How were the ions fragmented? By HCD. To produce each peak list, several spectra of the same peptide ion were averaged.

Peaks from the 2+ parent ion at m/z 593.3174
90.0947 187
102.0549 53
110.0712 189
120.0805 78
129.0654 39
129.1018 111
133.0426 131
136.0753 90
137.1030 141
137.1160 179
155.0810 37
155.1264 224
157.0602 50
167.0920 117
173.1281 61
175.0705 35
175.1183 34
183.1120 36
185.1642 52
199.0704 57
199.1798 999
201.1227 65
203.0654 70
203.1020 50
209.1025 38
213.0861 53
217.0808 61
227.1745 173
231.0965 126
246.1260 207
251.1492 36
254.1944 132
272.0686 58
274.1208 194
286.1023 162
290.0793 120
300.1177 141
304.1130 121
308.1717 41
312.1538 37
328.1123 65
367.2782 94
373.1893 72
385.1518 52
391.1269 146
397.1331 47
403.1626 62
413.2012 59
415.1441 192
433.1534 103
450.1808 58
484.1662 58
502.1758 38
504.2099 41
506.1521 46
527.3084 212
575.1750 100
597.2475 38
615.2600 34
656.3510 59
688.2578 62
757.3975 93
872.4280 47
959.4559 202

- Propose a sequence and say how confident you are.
  LLSDTEC[Carbamidomethyl]LVK[Label:13C(6)15N(2)]
Probability correct: 99%

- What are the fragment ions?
  199.18: a2, 155.13: y1, 527.31: y4, 959.46: y8, 137.12: y1-H2O, 227.17: b2, 286.10: int. SDT-H2O, 391.13: int. TEC[Carbamidomethyl], 254.19: y2, 133.04: imm C(cam), 304.11: int. SDT, 433.15: int. SDTE, 367.28: y3, 757.40: y6, 373.19: int. C[Carbamidomethyl]LV, 403.16: int. EC[Carbamidomethyl]L, 656.35: y5, 102.05: imm E, 385.15: int. EC[Carbamidomethyl]L-H2O, 872.43: y7, 506.15: int. DTEC[Carbamidomethyl], 504.21: int. TEC[Carbamidomethyl]L

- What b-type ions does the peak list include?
  b2.

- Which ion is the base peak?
  The peak at m/z 199.1798 comes from a2, that is, the first 2 residues (LL), charge 1+, minus CO.

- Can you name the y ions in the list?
  y1, y2, y3, y4, y5, y6, y7 and y8.

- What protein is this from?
  Phosphoribosylaminoimidazole-succinocarboxamide synthase (purC, P0A7D7), residues 73 to 82.